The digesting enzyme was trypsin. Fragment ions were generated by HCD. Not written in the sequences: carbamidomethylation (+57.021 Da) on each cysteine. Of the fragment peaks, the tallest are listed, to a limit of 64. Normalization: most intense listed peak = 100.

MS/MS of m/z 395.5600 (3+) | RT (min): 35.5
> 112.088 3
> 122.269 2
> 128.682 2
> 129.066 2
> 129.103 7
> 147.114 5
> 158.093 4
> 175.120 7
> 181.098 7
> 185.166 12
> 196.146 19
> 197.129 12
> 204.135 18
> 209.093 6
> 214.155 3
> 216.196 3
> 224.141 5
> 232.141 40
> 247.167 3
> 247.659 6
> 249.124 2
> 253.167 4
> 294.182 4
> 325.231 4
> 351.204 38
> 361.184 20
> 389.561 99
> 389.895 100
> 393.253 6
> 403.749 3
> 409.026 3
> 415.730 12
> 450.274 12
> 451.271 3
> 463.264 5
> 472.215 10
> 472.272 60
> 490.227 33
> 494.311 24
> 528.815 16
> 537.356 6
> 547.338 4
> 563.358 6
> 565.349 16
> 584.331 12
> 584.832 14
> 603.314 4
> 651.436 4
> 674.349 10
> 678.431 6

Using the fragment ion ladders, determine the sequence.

For precursor m/z 395.5600 and charge 3+: neutral mass 1183.658 Da.

y ions in order from the C-terminus, measured from water plus a proton (19.018):
y1 175.120: +156.102 = R
y2 232.141: +57.021 = G
y3 361.184: +129.043 = E
y4 490.227: +129.043 = E
y5 603.314: +113.087 = L/I
y6 674.349: +71.035 = A
Interval from the last y ion to the full peptide (MH+): 510.32 = residues left unassigned

So far the sequence reads [510.32 Da]ALEEGR, with masses in place of the unread parts. Any L could be I.

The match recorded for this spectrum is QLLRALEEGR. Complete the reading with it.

QLLR accounts for the 510.32 gap (calc. 510.328).
The whole peptide comes to 1183.667 Da, against 1183.658 measured.

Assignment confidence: probable, 90%
Interpreted peaks:
- immonium R-17, 112.088
- y1-17, 158.093
- y1, 175.120
- y3^2, 181.098
- a2, 214.155
- b2-18, 224.141
- y2, 232.141
- b4-18^2, 247.167
- b4-17^2, 247.659
- y3, 361.184
- precursor-18^3, 389.561
- precursor-17^3, 389.895
- b7-18^2, 403.749
- y7^2, 415.730
- y8-18^2, 463.264
- y4-18, 472.215
- y8^2, 472.272
- y4, 490.227
- b4-17, 494.311
- y9^2, 528.815
- b5-17, 565.349
- y5, 603.314
- y6, 674.349
- b6-17, 678.431